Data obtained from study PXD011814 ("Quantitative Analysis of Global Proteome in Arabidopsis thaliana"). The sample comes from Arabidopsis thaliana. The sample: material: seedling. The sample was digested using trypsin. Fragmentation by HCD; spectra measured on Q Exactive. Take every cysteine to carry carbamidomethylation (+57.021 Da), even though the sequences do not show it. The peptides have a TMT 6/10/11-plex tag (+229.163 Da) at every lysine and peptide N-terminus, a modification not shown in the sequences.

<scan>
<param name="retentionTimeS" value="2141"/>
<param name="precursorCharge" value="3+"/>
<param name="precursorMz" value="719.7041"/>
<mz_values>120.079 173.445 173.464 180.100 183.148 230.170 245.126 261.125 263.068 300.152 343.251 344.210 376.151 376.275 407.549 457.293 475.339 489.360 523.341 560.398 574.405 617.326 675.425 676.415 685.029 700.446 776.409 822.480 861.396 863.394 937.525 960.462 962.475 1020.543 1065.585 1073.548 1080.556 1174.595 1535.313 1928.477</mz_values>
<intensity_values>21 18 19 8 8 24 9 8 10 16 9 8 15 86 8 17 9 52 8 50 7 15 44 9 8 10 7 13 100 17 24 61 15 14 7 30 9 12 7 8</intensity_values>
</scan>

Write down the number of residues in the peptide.
Residue count: 14.

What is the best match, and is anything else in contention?
  NICEDVLM[+15.9949]DFDALK [almost certain, 99%]

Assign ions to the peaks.
ion	m/z
y1	376.275
y2	489.360
y3	560.398
y4	675.425
y5	822.480
y6	937.525
b1	344.210
b2	457.293
b3	617.326
b5	861.396
b6	960.462
b7	1073.548
LM[+15.9949] internal	261.125
M[+15.9949]D internal	263.068
DAL internal	300.152
LM[+15.9949]D internal	376.151
F immonium	120.079
whole tag	230.170

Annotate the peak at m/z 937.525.
The ion y6 gives the peak at m/z 937.525; it corresponds to the last 6 residues (DFDALK), charge 1+.